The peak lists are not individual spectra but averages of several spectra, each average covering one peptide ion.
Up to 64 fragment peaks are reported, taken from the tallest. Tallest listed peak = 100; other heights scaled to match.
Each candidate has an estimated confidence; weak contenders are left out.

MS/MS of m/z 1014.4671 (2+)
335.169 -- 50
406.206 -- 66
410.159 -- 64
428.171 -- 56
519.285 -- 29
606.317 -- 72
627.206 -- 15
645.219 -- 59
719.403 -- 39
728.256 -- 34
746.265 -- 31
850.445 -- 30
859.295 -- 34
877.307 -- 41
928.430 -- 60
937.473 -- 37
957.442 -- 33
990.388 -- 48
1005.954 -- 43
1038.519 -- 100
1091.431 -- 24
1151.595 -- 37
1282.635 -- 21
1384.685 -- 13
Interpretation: DGPSAGC[Carbamidomethyl]TMITSMLSLAMGK - confident
Modifications: carbamidomethylation on C7
Calculated mass: 2026.9196 Da
From protein: Lon protease homolog, mitochondrial (LON2, P93648)
Residues whose order the peaks leave open: D1-G2, P3-A5, G6-C7, M18-K20
Annotation: y10 1038.519; y6 606.317; y4 406.206; b5-H2O 410.159; y18(2+) 928.430; b7 645.219; b5 428.171; y3 335.169; b10 990.388; precursor-NH3(2+) 1005.954; b9 877.307; y7 719.403; y11 1151.595; y9 937.473; b8-H2O 728.256; b9-H2O 859.295; b8 746.265; y8 850.445; y5 519.285; b11 1091.431; y12 1282.635; b7-H2O 627.206

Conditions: Taxon: Zea mays. Dissociation method: CID.